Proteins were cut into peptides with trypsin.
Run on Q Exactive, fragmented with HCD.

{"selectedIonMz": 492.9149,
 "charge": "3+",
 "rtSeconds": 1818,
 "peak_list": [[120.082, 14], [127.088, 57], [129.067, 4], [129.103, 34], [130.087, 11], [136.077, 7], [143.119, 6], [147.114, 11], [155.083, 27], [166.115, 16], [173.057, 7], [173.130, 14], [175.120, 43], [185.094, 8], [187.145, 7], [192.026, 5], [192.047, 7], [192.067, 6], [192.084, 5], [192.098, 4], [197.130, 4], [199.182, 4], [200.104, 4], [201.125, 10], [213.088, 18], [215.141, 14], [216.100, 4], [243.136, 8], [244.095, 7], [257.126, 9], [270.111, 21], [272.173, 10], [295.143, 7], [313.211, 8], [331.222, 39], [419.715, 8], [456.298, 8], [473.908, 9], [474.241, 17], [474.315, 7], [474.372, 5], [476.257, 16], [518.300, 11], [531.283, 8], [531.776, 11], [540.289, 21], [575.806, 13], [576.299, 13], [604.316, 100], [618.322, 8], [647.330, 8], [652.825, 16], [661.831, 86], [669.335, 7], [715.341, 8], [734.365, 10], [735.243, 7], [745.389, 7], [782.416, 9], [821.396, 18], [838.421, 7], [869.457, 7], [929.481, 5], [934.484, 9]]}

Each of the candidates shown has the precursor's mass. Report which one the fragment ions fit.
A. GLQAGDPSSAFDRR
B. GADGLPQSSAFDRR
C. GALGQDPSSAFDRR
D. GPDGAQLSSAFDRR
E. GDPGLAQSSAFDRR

Choice D (GPDGAQLSSAFDRR). Matched b and y ion counts: 5 for A, 7 for B, 6 for C, 12 for D and 9 for E.

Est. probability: 0.99
Ion assignments: 604.32: y11++, 661.83: y12++, 127.09: a2+, 175.12: y1+, 331.22: y2+, 155.08: b2+, 270.11: b3+, 540.29: y9++, 213.09: PD internal, 821.40: y7-NH3+, 476.26: y8++, 652.83: y12-H2O++, 166.12: y2++, 120.08: F immonium, 173.13: LS-CO internal, 575.81: y10++, 576.30: y4-NH3+, 531.78: y9-NH3++, 201.13: LS internal, 734.37: y6-NH3+, 934.48: y8-NH3+, 473.91: y13+++, 257.13: GAQ internal, 647.33: y5-NH3+, 313.21: y2-H2O+, 531.28: y9-H2O++, 185.09: PD-CO internal, 419.72: y7++, 838.42: y7+, 173.06: DG internal, 244.10: DGA internal, 129.07: GA internal, 200.10: AQ internal